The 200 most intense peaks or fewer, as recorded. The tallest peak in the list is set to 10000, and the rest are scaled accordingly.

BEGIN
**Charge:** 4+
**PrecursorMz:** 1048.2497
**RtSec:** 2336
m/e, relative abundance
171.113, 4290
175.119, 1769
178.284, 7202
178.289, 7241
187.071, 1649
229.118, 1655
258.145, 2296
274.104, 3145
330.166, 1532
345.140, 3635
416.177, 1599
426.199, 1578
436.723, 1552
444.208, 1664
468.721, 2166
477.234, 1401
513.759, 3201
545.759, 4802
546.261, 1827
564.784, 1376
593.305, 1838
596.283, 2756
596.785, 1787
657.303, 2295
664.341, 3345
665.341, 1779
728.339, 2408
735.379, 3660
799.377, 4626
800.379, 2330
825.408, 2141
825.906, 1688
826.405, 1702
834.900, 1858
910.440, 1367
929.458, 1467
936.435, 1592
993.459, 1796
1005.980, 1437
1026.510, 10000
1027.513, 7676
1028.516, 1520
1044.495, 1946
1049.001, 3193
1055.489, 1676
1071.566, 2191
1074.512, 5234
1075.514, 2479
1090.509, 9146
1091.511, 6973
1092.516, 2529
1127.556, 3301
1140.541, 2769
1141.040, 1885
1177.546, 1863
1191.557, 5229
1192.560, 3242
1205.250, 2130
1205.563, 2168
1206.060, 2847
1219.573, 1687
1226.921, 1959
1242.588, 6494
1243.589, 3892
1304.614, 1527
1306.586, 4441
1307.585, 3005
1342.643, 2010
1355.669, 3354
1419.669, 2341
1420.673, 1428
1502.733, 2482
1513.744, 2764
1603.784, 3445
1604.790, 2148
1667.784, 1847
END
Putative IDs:
  VASGEAGGITQHIGAYHVETENGMITFLDTPGHAAFTSM(ox)R | 90%
Mods: oxidation on M39
Calculated monoisotopic mass: 4188.9633 Da
Share of listed intensity explained: 73%
Cleavages seen: 16 of 39
Precursor neutral mass: 4188.970 Da
Order taken from the database: V1-A2, G4-E5, A6-H17, V18-M24, T26-F27, F36-M39
Identified fragments:
- b2+, 171.11
- y1+, 175.12
- b3+, 258.15
- int SGE, 274.10
- int VET, 330.17
- int TEN, 345.14
- b5-H2O+, 426.20
- y8-CH4SO++, 436.72
- b5+, 444.21
- y8++, 468.72
- int TFLD, 477.23
- y10-CH4SO++, 513.76
- y10++, 545.76
- y10++ isotope, 546.26
- y5-CH4SO+, 593.31
- y11++, 596.28
- y11++ isotope, 596.79
- y5+, 657.30
- y6-CH4SO+, 664.34
- y6-CH4SO+ isotope, 665.34
- y6+, 728.34
- y7-CH4SO+, 735.38
- y7+, 799.38
- y7+ isotope, 800.38
- b17++, 825.41
- b17++ isotope, 825.91
- b17++ 2nd isotope, 826.41
- y9-CH4SO+, 929.46
- y8+, 936.44
- y9+, 993.46
- y10-CH4SO+, 1026.51
- y10-CH4SO+ isotope, 1027.51
- y10-CH4SO+ 2nd isotope, 1028.52
- y10+, 1090.51
- y10+ isotope, 1091.51
- y10+ 2nd isotope, 1092.52
- y11-CH4SO+, 1127.56
- y11+, 1191.56
- y11+ isotope, 1192.56
- b24++, 1205.56
- b24++ isotope, 1206.06
- y12-CH4SO+, 1242.59
- y12-CH4SO+ isotope, 1243.59
- y12+, 1306.59
- y12+ isotope, 1307.59
- y13-CH4SO+, 1355.67
- y13+, 1419.67
- y13+ isotope, 1420.67
- y14-CH4SO+, 1502.73
- y15-CH4SO+, 1603.78
- y15-CH4SO+ isotope, 1604.79
- y15+, 1667.78

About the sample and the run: The sample analysed here came from Escherichia coli. Sample details: run type: fraction series; strain: K12; material: affinity pull-down eluate from cell lysate; genotype: SPA-tagged nusG; treatment: anti-FLAG pull-down, bait NusG; extract: sulfo-SDA crosslinked tryptic peptides, peptide size exclusion fraction; fraction: SEC fraction 06. Protease used: trypsin. The instrument was Orbitrap Fusion Lumos.